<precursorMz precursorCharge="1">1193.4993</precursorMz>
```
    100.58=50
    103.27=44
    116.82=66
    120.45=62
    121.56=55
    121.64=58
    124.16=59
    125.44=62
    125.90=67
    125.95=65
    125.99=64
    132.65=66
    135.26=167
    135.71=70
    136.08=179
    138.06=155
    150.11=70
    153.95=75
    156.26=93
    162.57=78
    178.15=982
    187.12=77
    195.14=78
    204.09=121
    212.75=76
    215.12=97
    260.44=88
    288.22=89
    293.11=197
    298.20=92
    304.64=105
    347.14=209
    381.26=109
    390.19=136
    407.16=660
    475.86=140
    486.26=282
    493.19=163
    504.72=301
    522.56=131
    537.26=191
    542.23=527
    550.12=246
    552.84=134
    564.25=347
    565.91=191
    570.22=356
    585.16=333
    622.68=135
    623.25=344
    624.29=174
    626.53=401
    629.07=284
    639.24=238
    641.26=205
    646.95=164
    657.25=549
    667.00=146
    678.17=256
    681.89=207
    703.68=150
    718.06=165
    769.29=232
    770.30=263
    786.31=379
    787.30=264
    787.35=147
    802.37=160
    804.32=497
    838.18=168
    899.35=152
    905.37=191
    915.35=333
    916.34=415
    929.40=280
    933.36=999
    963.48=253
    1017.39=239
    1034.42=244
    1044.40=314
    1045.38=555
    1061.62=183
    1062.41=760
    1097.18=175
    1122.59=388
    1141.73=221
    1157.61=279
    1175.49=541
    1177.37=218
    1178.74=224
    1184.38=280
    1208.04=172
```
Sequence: YENYSFEEL
How sure: 99%
Also possible: none close
Mods: none | Elemental formula: C55H72N10O20 | Intensity explained: 43% | Bond coverage: 7 of 8 | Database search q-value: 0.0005 | Protein match: E3 ubiquitin-protein ligase MYCBP2 (MYCBP2, O75592) | Position in protein: 2379-2387 | Organism: Homo sapiens | Neutral mass: 1192.492 Da | Stretches of unproven order: Y1-E2
Peaks accounted for: 933.36 (b7), 1062.41 (b8), 407.16 (b3), 1045.38 (b8-NH3), 657.25 (b5), 1175.49 (prec-H2O), 542.23 (a4), 804.32 (b6), 916.34 (b7-NH3), 786.31 (b6-H2O), 570.22 (b4), 915.35 (b7-H2O), 1044.40 (b8-H2O), 787.30 (b6-NH3), 1034.42 (a8), 639.24 (b5-H2O), 293.11 (b2), 905.37 (a7), 537.26 (y4), 136.08 (immonium Y), 624.29 (y5), 493.19 (int(SFEE)), 787.35 (y6), 390.19 (y3)

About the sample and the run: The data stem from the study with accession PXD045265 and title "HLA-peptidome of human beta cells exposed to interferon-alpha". Taxonomy: Homo sapiens. Experimental condition: strain: ECN90 beta-cell line; material: pancreatic beta cells; treatment: interferon-alpha; fraction: odd HPLC fractions pool. Proteolytic digestion was not part of the sample preparation. Recorded on Q Exactive HF.